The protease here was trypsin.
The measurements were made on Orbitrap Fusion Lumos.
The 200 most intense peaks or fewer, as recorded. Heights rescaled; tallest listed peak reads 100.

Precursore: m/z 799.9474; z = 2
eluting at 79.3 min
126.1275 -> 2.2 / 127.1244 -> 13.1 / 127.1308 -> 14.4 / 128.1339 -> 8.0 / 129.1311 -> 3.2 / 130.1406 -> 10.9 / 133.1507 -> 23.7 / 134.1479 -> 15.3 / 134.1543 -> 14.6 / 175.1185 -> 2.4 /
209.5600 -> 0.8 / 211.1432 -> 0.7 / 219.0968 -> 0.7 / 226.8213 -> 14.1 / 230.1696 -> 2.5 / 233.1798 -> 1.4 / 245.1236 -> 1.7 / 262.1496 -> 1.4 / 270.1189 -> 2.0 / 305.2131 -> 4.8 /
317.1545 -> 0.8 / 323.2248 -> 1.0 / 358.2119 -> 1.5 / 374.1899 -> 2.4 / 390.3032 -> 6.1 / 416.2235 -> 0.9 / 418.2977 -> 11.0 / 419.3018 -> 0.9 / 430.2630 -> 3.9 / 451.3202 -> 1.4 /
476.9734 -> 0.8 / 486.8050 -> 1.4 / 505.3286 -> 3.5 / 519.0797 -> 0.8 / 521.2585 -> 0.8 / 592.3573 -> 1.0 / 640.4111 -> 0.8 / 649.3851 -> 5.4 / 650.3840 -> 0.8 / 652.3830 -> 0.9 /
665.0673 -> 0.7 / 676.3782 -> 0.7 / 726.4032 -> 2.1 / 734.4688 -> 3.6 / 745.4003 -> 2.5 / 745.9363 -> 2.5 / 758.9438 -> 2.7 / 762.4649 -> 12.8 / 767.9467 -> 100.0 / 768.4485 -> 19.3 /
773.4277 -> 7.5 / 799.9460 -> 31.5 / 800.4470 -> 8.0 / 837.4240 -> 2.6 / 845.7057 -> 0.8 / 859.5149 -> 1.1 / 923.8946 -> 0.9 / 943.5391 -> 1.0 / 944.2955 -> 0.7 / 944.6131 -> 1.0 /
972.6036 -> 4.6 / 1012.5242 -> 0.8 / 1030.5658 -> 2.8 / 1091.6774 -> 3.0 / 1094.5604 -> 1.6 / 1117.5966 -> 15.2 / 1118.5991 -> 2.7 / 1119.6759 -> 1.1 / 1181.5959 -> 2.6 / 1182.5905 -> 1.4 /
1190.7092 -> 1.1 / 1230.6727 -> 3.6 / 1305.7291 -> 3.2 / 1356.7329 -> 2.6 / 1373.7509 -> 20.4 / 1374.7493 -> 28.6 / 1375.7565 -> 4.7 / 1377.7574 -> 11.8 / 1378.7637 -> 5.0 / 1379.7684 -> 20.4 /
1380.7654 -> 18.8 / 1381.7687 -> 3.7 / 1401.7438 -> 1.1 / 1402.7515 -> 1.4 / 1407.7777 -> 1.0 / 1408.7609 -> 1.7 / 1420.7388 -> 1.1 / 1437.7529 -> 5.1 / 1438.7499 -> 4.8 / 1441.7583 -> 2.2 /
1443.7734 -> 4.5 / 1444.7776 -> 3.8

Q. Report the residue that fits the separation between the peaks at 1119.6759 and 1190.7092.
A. The spacing of 71.0333 matches alanine (A), whose residue mass is 71.0371.

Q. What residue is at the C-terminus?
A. R = arginine.

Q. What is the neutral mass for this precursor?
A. 1597.880 Da, which is the difference m/z − 1.00728 multiplied by 2.

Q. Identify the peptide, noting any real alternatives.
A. (+304.21)-ISSGLPIFAM(+15.99)SR (0.99)

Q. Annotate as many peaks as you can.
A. y(1) +R at 175.1185 | y(2) +S at 262.1496 | y(7) at 837.4240 | y(10) +SGL at 1094.5604 | y(11) +S at 1181.5959 | b(1) +(+304.21)-I at 418.2977 | b(2) +S at 505.3286 | b(3) +S at 592.3573 | b(4) +G at 649.3851 | b(5) +L at 762.4649 | b(6) +P at 859.5149 | b(7) +I at 972.6036 | b(8) +F at 1119.6759 | b(9) +A at 1190.7092 | y(2)-NH3 at 245.1236 | y(4)-CH4SO at 416.2235 | y(6)-CH4SO at 676.3782 | y(7)-CH4SO at 773.4277 | y(9)-CH4SO at 943.5391 | y(10)-CH4SO at 1030.5658 | y(11)-CH4SO at 1117.5966 | a(1) at 390.3032 | a(5) at 734.4688 | a(7) at 944.6131 | a(8) at 1091.6774 | precursor-CH4SO++ at 767.9467 | precursor++ at 799.9460 | whole tag at 305.2131 | reporter at 126.1275 | reporter at 127.1244 | reporter at 127.1308 | reporter at 128.1339 | reporter at 129.1311 | reporter at 130.1406 | reporter at 133.1507 | reporter at 134.1479 | reporter at 134.1543 | b(1) iso1 at 419.3018 | b(4) iso1 at 650.3840 | precursor-CH4SO++ iso1 at 768.4485 | precursor++ iso1 at 800.4470 | y(11)-CH4SO iso1 at 1118.5991 | y(11) iso1 at 1182.5905

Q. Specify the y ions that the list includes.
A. y1, y2, y7, y10 and y11.

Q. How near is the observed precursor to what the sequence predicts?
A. Computed m/z 799.9484, giving -1.3 ppm error.

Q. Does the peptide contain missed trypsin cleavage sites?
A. Count: 0.